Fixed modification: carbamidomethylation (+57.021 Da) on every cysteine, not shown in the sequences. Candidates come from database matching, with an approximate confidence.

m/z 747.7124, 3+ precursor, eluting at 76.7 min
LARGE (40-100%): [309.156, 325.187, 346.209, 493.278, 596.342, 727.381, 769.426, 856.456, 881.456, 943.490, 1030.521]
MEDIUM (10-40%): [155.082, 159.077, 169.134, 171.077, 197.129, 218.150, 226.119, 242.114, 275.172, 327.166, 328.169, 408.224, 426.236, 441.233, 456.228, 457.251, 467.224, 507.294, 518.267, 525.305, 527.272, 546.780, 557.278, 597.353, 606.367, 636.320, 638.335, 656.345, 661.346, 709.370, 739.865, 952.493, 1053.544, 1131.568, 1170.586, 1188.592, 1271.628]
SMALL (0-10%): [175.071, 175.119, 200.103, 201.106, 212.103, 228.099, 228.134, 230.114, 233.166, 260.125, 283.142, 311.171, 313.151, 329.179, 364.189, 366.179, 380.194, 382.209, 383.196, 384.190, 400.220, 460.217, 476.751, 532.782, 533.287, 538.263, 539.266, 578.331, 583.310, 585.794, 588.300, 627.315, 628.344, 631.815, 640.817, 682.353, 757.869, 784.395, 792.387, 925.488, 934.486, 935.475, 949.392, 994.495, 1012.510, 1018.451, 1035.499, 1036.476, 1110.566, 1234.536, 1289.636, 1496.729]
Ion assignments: [(727.381, "b7"), (943.490, "y9"), (1030.521, "y10"), (493.278, "y5"), (856.456, "y8"), (346.209, "y4"), (881.456, "b9"), (325.187, "PVQ internal"), (596.342, "PVQTVA internal"), (769.426, "y7"), (952.493, "b10"), (275.172, "y3"), (1188.592, "y12"), (226.119, "APG internal"), (606.367, "y6"), (656.345, "b6"), (328.169, "b3"), (1131.568, "y11"), (155.082, "PG internal"), (709.370, "b7-H2O"), (638.335, "b6-H2O"), (1170.586, "y12-H2O"), (557.278, "b5"), (456.228, "b4"), (159.077, "TG internal"), (327.166, "PGAT internal"), (242.114, "TGT-H2O internal"), (169.134, "PV-CO internal"), (525.305, "PVQTV internal"), (426.236, "PVQT internal"), (1271.628, "y13-H2O"), (218.150, "y2"), (636.320, "y13-H2O(2+)"), (1053.544, "b11"), (197.129, "PV internal"), (1289.636, "y13"), (201.106, "a2"), (1496.729, "y16-H2O"), (585.794, "y12-H2O(2+)"), (784.395, "y17-H2O(2+)"), (539.266, "b5-H2O"), (329.179, "y4-NH3"), (400.220, "QTVA internal"), (260.125, "TGT internal"), (200.103, "AGA internal"), (212.103, "QT-H2O internal"), (230.114, "QT internal"), (934.486, "b10-H2O"), (935.475, "b10-NH3"), (1110.566, "b12"), (384.190, "PGATG internal"), (364.189, "SYL internal"), (1012.510, "y10-H2O"), (175.071, "SS internal"), (228.134, "VQ internal")]
Match: MPVQTVAPGATGTSSSYLFAGAK
Estimated confidence: 0.95
Chemical formula: C99H157N25O32S; Monoisotopic mass: 2240.1147 Da; Explained intensity: 75%; Backbone bonds with an ion: 18 of 22; Residues the ladder does not order: M1-V3, P8-G9, A22-K23

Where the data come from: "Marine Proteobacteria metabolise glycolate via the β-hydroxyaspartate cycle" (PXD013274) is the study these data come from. organism=Paracoccus denitrificans PD1222. Experimental condition: strain: PD1222; material: cells; time: mid-exponential phase; extract: SDS lysate, tryptic peptides (SP3). Proteins were cut into peptides with trypsin. Spectra from Q Exactive.